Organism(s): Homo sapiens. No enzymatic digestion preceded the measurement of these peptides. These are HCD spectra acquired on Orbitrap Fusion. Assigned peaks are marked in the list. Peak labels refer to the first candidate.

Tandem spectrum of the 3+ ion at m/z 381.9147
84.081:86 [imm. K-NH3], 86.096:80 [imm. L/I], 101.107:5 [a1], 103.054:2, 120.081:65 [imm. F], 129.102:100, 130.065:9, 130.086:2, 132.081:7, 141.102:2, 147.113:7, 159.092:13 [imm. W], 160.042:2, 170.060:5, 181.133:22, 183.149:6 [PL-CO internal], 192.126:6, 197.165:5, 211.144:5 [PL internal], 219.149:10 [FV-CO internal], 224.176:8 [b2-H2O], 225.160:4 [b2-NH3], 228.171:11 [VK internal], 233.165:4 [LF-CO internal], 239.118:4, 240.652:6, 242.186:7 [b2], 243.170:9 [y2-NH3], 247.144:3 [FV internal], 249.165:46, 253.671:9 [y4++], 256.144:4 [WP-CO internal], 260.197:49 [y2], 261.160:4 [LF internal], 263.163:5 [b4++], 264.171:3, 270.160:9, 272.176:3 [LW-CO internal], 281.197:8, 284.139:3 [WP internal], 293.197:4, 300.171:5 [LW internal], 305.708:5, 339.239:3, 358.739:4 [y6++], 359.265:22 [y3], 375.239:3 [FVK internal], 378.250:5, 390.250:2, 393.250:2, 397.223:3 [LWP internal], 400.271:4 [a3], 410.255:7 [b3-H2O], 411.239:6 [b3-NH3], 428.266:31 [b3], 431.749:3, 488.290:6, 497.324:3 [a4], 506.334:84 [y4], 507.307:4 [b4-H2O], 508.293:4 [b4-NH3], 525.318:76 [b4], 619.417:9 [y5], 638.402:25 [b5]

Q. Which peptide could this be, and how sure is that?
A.
  KLWPLFVKL (high)